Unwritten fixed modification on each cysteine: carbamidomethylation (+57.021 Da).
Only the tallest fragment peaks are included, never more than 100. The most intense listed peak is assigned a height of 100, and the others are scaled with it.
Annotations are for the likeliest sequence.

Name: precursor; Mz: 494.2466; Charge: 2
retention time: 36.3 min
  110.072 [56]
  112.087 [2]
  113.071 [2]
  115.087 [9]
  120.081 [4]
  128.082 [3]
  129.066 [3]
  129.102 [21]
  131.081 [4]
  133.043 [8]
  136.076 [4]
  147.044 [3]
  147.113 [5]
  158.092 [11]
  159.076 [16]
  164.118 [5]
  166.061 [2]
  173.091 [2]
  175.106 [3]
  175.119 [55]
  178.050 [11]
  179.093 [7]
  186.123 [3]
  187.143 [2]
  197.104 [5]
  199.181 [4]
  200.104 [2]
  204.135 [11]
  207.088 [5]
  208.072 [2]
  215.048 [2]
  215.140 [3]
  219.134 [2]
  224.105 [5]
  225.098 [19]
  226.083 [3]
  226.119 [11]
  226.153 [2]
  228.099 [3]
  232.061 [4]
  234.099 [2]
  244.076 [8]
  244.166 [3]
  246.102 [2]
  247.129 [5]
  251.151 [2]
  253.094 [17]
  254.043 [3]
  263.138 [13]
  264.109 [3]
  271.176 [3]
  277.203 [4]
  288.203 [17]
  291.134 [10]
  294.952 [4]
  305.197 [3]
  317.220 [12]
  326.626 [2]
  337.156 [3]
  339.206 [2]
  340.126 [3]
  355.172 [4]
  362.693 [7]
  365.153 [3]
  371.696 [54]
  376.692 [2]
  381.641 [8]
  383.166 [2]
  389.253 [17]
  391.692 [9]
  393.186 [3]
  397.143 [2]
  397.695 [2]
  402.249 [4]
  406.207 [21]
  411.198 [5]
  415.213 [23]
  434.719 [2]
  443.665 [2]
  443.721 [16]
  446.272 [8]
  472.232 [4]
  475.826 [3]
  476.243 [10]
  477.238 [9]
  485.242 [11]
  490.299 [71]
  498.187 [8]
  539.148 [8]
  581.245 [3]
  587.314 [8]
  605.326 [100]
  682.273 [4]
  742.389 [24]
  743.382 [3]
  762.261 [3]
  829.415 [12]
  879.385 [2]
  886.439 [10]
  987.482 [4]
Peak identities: 175.119 y_1+; 288.203 y_2+; 389.253 y_3+; 490.299 y_4+; 605.326 y_5+; 742.389 y_6+; 371.696 y_6++; 829.415 y_7+; 415.213 y_7++; 886.439 y_8+; 443.721 y_8++; 159.076 b_2+; 383.166 b_4+; 158.092 y_1-NH3+; 271.176 y_2-NH3+; 587.314 y_5-H2O+; 362.693 y_6-H2O++; 406.207 y_7-H2O++; 434.719 y_8-H2O++; 228.099 b_3-H2O+; 365.153 b_4-H2O+; 682.273 b_7-H2O+; 131.081 a_2+; 355.172 a_4+; 485.242 precursor-H2O++; 987.482 precursor+; 187.143 int TI-CO; 197.104 int SH-CO; 207.088 int SH-H2O; 215.140 int TI; 225.098 int SH; 253.094 int HD; 340.126 int SHD; 110.072 Imm-H; 112.087 Imm-R-NH3
Top hit: TGSHDTTIR
Certainty: firm
Other contenders: nothing close
Elemental formula: C39H66N14O16 | Calculated mass: 986.4781 Da | Precursor mass error: +0.5 ppm | Share of listed intensity explained: 65% | Neutral mass: 986.479 Da | Order not fixed by the main ion series: none

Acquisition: The sample derives from Homo sapiens. Method used for fragmentation: HCD.